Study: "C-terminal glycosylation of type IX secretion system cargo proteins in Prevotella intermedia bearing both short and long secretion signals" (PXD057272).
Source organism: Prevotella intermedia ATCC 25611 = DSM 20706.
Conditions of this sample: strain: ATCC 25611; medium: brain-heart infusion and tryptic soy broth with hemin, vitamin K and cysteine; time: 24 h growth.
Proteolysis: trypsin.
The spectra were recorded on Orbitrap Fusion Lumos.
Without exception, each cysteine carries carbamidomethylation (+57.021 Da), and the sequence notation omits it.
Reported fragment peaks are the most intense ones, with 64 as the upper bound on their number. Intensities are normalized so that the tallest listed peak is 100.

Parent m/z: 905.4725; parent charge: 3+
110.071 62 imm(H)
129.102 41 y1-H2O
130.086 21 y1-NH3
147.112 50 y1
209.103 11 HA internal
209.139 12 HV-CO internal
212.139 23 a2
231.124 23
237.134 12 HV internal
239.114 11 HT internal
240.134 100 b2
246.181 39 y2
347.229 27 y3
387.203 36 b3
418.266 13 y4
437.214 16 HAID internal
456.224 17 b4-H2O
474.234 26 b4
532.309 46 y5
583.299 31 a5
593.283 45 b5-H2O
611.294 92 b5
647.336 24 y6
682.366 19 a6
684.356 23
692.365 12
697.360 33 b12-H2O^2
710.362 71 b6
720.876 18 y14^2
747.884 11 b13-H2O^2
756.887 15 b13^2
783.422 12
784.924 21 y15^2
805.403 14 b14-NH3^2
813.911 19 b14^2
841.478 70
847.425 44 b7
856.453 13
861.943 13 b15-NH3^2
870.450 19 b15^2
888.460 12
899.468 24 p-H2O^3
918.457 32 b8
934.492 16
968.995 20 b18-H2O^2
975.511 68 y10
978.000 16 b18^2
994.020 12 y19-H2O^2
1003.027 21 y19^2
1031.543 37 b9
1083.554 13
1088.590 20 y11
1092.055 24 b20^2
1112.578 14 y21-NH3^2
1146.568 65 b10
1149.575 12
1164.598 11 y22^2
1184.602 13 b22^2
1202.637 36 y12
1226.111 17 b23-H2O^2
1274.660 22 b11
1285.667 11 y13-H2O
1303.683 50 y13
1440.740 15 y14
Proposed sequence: [Delta:H(2)C(2)]-VNFSHVHAIDKHTNLAGSIDNATVK (prob. 90%)
Modified residues: an acetaldehyde adduct on the N-terminus
Theoretical neutral mass: 2713.3936 Da
Matched intensity: 89%
Bond coverage: 21 of 24
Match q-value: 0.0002
Measured neutral mass: 2713.396 Da
Residues the ladder does not order: V1-N2, A16-S18